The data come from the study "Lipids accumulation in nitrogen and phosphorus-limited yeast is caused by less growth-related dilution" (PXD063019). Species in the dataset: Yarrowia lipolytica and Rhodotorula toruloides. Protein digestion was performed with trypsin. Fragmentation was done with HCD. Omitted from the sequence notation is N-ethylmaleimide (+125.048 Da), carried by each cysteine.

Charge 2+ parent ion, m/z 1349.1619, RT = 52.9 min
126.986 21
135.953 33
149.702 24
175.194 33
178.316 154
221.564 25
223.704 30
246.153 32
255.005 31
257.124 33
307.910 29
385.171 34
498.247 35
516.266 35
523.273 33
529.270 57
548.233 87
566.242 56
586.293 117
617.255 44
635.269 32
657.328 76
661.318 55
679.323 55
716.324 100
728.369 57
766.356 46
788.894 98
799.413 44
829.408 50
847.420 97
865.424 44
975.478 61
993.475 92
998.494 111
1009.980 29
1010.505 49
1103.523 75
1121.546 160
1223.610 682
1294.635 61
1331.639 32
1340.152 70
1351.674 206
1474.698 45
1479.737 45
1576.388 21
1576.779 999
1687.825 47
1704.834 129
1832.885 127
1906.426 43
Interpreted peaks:
| m/z | ion |
|---|---|
| 246.153 | y2 |
| 529.270 | y5 |
| 586.293 | y6 |
| 657.328 | y7 |
| 728.369 | y8 |
| 799.413 | y9 |
| 998.494 | y12 |
| 1223.610 | y15 |
| 1294.635 | y16 |
| 1351.674 | y17 |
| 1479.737 | y19 |
| 1576.779 | y20 |
| 788.894 | y20^2 |
| 1704.834 | y21 |
| 1832.885 | y22 |
| 1009.980 | y24^2 |
| 566.242 | b5 |
| 679.323 | b6 |
| 766.356 | b7 |
| 865.424 | b8 |
| 993.475 | b9 |
| 1121.546 | b10 |
| 1474.698 | b15 |
| 1687.825 | y21-NH3 |
| 548.233 | b5-H2O |
| 661.318 | b6-H2O |
| 847.420 | b8-H2O |
| 975.478 | b9-H2O |
| 1103.523 | b10-H2O |
| 1340.152 | p-H2O^2 |
| 257.124 | int. QQ |
Match: YSESVISVQQPGAGAPGAGAAAAAGGPEAR
Estimated confidence: secure
Lower-ranked matches: -
Modifications: none
Calculated mass: 2696.3154 Da
Backbone bonds with an ion: 17 of 29
Protein's organism: Rhodotorula toruloides
Residues the ladder does not order: Y1-V5, G12-A13, P16-A18, G19-A21, G26-E28, A29-R30